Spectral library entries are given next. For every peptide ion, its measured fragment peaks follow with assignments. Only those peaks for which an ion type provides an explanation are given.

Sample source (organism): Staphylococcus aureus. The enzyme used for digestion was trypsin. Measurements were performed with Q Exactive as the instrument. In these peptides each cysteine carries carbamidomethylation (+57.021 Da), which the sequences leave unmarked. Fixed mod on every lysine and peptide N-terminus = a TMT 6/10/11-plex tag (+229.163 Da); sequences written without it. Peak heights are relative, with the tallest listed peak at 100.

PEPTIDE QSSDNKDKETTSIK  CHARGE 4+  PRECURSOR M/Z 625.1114
```text
230.17 -> 100 cleaved tag;
330.23 -> 11 a_1;
358.23 -> 25 b_1;
376.28 -> 40 y_1;
489.36 -> 15 y_2;
576.39 -> 23 y_3;
647.32 -> 68 b_4;
677.44 -> 18 y_4;
778.49 -> 23 y_5;
907.53 -> 7 y_6;
1233.65 -> 67 b_7;
1264.78 -> 67 y_7;
1379.81 -> 9 y_8;
1691.95 -> 9 a_9;
1719.95 -> 22 b_9;
1834.09 -> 7 y_10-NH3;
1851.11 -> 75 y_10;
1991.05 -> 8 b_12-H2O;
2009.07 -> 15 b_12;
2122.17 -> 7 b_13;
2140.20 -> 27 y_13
```
Match confidence: very high

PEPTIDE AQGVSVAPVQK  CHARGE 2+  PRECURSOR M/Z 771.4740
```text
230.17 -> 59 cleaved tag;
273.21 -> 13 a_1;
301.21 -> 31 b_1;
325.19 -> 4 int. PVQ;
376.28 -> 30 y_1;
401.27 -> 7 a_2;
429.27 -> 26 b_2;
458.29 -> 3 a_3;
486.29 -> 26 b_3;
504.33 -> 29 y_2;
557.36 -> 21 a_4;
585.36 -> 31 b_4;
603.40 -> 4 y_3;
644.39 -> 4 a_5;
654.38 -> 8 b_5-H2O;
672.39 -> 42 b_5;
700.45 -> 100 y_4;
814.50 -> 3 a_7;
842.49 -> 60 b_7;
870.56 -> 11 y_6;
939.54 -> 3 b_8;
957.59 -> 29 y_7;
1010.62 -> 3 a_9;
1038.61 -> 9 b_9;
1056.66 -> 5 y_8;
1113.68 -> 14 y_9;
1166.67 -> 7 b_10;
1224.71 -> 5 y_10-NH3;
1241.74 -> 8 y_10
```
Match confidence: very high

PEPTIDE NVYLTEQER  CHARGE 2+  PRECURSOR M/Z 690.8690
```text
101.07 -> 12 imm(Q);
102.06 -> 14 imm(E);
112.09 -> 13 imm(R-NH3);
136.07 -> 11 imm(Y);
158.09 -> 22 y_1-NH3;
175.12 -> 100 y_1;
230.17 -> 68 cleaved tag;
240.10 -> 9 int. EQ-H2O;
258.11 -> 10 int. EQ;
287.13 -> 10 y_2-NH3;
316.22 -> 18 a_1;
344.21 -> 90 b_1;
415.19 -> 12 y_3-NH3;
415.29 -> 35 a_2;
432.22 -> 43 y_3;
443.28 -> 69 b_2;
578.35 -> 11 a_3;
606.34 -> 91 b_3;
662.31 -> 19 y_5;
681.86 -> 14 precursor-H2O++;
719.43 -> 69 b_4;
775.39 -> 27 y_6;
802.46 -> 19 b_5-H2O;
820.48 -> 40 b_5;
931.51 -> 15 b_6-H2O;
938.46 -> 61 y_7;
949.52 -> 36 b_6;
1037.52 -> 37 y_8;
1077.58 -> 16 b_7
```
Match confidence: very high

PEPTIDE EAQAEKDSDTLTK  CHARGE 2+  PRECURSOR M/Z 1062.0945
```text
230.17 -> 89 cleaved tag;
331.22 -> 9 a_1;
359.21 -> 30 b_1;
376.28 -> 50 y_1;
402.25 -> 6 a_2;
430.25 -> 21 b_2;
477.32 -> 37 y_2;
530.31 -> 8 a_3;
558.31 -> 31 b_3;
590.41 -> 15 y_3;
629.35 -> 17 b_4;
691.45 -> 84 y_4;
758.39 -> 26 b_5;
806.48 -> 8 y_5;
893.51 -> 64 y_6;
1008.54 -> 20 y_7;
1115.65 -> 17 b_6;
1230.67 -> 85 b_7;
1317.71 -> 6 b_8;
1365.80 -> 35 y_8;
1432.73 -> 100 b_9;
1494.84 -> 18 y_9;
1533.78 -> 20 b_10;
1565.88 -> 27 y_10;
1618.87 -> 10 a_11;
1646.86 -> 23 b_11;
1693.94 -> 16 y_11;
1729.90 -> 12 b_12-H2O;
1747.91 -> 18 b_12;
1764.97 -> 61 y_12
```
Match confidence: very high